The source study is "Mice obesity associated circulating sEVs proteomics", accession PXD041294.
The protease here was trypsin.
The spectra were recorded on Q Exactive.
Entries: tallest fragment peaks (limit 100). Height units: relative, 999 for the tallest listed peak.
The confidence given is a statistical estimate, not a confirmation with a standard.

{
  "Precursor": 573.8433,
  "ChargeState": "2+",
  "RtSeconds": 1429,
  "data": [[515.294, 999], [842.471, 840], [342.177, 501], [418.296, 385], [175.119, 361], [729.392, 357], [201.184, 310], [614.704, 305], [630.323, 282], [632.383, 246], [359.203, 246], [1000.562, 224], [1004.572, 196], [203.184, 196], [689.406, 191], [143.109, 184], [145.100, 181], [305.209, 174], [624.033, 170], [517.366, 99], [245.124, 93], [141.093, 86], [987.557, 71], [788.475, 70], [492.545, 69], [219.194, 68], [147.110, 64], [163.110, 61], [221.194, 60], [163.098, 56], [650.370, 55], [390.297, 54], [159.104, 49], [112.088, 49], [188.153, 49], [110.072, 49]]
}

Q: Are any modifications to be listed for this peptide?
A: Yes. Modification(s): an iTRAQ 8-plex tag on the N-terminus.

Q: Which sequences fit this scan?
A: [iTRAQ8plex]-LVDGVPSR (very high, 99%)

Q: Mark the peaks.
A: 175.119 = y1+, 359.203 = y3+, 515.294 = y5+, 630.323 = y6+, 729.392 = y7+, 418.296 = b1+, 517.366 = b2+, 632.383 = b3+, 689.406 = b4+, 788.475 = b5+, 245.124 = y2-NH3+, 342.177 = y3-NH3+, 390.297 = a1+, 112.088 = imm(R-NH3)

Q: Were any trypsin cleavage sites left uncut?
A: The peptide contains none.

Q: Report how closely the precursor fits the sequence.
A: The error is +0.8 ppm, given a calculated m/z of 573.8428.

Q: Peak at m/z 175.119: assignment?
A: m/z 175.119 is y1+: the last residue (R), charge 1+.

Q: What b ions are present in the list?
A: b1, b2, b3, b4 and b5.